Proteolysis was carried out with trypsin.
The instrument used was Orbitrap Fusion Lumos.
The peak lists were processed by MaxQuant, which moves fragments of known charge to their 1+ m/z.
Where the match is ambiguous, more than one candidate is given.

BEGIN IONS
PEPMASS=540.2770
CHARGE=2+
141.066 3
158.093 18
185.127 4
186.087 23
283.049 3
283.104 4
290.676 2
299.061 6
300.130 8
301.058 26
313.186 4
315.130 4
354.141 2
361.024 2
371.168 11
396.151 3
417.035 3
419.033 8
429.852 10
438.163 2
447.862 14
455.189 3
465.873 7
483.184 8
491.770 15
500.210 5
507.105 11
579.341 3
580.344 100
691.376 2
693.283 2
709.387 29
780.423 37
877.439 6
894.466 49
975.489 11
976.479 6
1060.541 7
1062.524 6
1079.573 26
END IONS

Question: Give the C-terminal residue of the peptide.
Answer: Arginine [R].

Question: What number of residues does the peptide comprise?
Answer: 10 residues.

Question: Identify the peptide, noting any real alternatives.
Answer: NANAEPAVQR(+10) [very strong]

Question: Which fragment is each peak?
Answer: {"158.093": "a2", "185.127": "y1", "186.087": "b2", "283.104": "b3-NH3", "290.676": "y5 2+", "300.130": "b3", "313.186": "y2", "315.130": "internal NAE", "354.141": "b4-NH3", "371.168": "b4", "483.184": "b5-NH3", "500.210": "b5", "580.344": "y5", "691.376": "y6-H2O", "709.387": "y6", "780.423": "y7", "877.439": "y8-NH3", "894.466": "y8"}

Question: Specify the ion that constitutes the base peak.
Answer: The peak at m/z 580.344 is assigned to y5, which represents the last 5 residues (PAVQR), charge 1+.